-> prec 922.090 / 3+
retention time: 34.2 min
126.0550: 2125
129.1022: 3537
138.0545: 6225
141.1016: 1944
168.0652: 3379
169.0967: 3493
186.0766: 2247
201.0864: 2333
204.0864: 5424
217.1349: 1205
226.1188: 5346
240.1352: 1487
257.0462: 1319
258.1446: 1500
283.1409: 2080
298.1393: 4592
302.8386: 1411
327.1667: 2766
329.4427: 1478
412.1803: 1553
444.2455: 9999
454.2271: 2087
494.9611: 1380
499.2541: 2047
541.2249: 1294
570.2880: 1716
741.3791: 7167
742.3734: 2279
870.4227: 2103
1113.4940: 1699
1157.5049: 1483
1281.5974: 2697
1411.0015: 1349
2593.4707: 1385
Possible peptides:
#1 AAENLAQNESEPQTPANEEPAEPAEK [probable]
Mods: none
Theoretical neutral mass: 2763.2471 Da
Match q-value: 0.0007
Measured neutral mass: 2763.248 Da
Stretches of unproven order: A1-L5, Q7-E11, P12-T14, P15-E18, P20-E22, P23-K26
Peak assignments: y1-H2O (129.10), y2-H2O (258.14), internal PAN (283.14), internal EPA (298.14), internal PQT (327.17), internal PANE (412.18), y4 (444.25), b5 (499.25), internal PANEE (541.22), b6 (570.29), y7 (741.38), y8 (870.42), b11 (1157.50), y12 (1281.60)

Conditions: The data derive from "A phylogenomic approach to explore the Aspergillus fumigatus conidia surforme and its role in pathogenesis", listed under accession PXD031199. Conditions of this sample: material: conidial surface peptides (trypsin shaving); medium: potato dextrose agar. Proteolytic enzyme: trypsin. Spectra were acquired on Q Exactive HF.